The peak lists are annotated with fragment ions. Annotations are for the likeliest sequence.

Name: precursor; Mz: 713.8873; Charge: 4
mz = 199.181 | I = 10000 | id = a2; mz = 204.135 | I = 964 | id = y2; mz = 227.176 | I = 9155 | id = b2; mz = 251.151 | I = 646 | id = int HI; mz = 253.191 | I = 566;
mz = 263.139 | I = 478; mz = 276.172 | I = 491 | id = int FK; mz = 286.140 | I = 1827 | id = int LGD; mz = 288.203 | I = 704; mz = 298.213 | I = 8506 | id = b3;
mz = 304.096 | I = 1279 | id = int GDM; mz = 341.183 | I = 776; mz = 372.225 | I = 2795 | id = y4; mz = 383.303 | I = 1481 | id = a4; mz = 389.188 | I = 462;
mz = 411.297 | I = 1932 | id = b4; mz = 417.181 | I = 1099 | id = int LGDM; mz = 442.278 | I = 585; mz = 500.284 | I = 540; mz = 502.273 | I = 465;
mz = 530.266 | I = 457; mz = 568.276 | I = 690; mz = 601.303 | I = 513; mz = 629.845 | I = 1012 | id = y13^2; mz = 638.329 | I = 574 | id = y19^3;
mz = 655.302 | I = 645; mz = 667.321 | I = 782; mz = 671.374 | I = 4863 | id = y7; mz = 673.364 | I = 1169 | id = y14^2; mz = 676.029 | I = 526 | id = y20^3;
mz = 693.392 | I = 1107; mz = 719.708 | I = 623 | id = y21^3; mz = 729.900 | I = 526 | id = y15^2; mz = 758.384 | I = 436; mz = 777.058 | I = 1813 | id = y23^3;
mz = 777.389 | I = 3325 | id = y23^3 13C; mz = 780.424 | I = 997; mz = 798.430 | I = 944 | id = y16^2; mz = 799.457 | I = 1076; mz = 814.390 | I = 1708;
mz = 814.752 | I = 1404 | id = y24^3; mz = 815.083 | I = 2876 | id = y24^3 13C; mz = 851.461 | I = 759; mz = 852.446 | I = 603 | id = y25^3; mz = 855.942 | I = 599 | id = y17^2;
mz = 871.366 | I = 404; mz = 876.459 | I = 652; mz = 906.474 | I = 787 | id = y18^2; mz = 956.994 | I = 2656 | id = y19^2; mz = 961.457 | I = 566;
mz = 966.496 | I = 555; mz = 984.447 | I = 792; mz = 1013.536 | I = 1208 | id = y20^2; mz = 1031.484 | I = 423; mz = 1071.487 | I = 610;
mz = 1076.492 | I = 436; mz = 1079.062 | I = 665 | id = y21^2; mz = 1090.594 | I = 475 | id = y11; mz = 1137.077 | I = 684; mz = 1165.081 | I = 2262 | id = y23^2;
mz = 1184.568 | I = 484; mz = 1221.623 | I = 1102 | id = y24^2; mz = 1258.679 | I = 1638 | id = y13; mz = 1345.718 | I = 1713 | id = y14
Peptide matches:
* ILAILGDMITTDHISPAGSFKPTTPAGK [near certain, 99%]
Theoretical neutral mass: 2851.5154 Da; Share of listed intensity explained: 79%; Backbone bonds with an ion: 17 of 27; Protein match: Aconitate hydratase (Pden_4301, A1BA21); Taxon: Paracoccus denitrificans; Neutral mass: 2851.520 Da

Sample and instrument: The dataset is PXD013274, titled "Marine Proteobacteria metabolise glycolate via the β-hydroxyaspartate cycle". Sample species: Paracoccus denitrificans PD1222. Enzyme used for proteolysis: trypsin. Spectra from Q Exactive.